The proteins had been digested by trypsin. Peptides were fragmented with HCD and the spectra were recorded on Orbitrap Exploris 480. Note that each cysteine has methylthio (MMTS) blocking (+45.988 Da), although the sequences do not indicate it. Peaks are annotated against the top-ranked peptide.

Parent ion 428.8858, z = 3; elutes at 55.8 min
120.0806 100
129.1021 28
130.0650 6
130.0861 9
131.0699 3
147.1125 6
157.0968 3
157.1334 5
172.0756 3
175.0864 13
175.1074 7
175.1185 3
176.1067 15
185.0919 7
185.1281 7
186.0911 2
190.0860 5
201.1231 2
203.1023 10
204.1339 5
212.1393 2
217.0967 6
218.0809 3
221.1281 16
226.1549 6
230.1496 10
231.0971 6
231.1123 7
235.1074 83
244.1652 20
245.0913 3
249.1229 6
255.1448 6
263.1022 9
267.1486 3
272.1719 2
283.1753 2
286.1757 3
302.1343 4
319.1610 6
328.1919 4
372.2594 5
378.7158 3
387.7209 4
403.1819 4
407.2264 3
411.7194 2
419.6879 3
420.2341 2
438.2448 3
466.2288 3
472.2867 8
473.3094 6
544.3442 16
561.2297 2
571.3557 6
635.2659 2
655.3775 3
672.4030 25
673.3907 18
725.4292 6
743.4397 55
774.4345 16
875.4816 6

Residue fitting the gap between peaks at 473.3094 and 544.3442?
With a residue mass of 71.0371, alanine (A) matches the gap of 71.0348.

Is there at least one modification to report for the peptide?
No, nothing to report.

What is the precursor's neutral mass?
With 1.00728 as the proton mass, (m/z − 1.00728) × 3 = 1283.636 Da.

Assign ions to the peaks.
[(120.0806, "immonium F"), (235.1074, "a2"), (129.1021, "y1-H2O"), (244.1652, "y2"), (673.3907, "y6"), (544.3442, "y5"), (221.1281, "int(FT-CO)"), (774.4345, "y7"), (230.1496, "int(TK)"), (203.1023, "int(TT)"), (263.1022, "b2"), (130.0861, "y1-NH3"), (175.1074, "int(TT-CO)"), (185.0919, "int(TT-H2O)"), (231.1123, "int(FT-H2O)"), (147.1125, "y1"), (473.3094, "y4"), (875.4816, "y8"), (249.1229, "int(FT)"), (231.0971, "int(TE)"), (226.1549, "y2-H2O"), (372.2594, "y3"), (302.1343, "int(TEA)"), (403.1819, "int(TTEA)"), (387.7209, "y7 2+"), (328.1919, "y6-H2O 2+"), (655.3775, "y6-H2O"), (378.7158, "y7-H2O 2+"), (438.2448, "y8 2+"), (245.0913, "b2-H2O"), (212.1393, "int(TK-H2O)")]

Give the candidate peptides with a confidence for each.
DFFTTEATKPK
Chance of being right: 99%
Alternative assignments: none